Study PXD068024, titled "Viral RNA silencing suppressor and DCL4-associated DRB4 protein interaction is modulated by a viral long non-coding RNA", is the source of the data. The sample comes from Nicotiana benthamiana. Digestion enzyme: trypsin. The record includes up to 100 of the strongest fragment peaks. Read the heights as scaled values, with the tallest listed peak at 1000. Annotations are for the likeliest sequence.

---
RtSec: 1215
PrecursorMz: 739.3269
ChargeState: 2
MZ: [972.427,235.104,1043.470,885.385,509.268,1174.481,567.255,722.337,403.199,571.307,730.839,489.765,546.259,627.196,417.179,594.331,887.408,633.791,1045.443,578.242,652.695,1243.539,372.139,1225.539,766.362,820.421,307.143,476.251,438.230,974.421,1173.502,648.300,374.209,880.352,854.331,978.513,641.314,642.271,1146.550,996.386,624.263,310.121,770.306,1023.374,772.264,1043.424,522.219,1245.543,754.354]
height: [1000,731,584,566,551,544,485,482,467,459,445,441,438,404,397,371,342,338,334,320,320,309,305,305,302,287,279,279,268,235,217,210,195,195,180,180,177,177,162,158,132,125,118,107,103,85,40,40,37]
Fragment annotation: {"b2": 235.104, "b4-H2O": 417.179, "y3": 438.230, "y4": 509.268, "y10-NH3^2": 578.242, "y6": 754.354, "y7": 885.385, "y8": 972.427, "b10-NH3": 1023.374, "y9": 1043.470, "y11-H2O": 1225.539, "y11": 1243.539}
Sequence: SFAEASMNMAYQK - 0.99
Elemental formula: C63H96N16O21S2 | Calculated monoisotopic mass: 1476.6377 Da | Error: +1.0 ppm | Explained intensity: 34% | Backbone bonds with an ion: 7 of 12 | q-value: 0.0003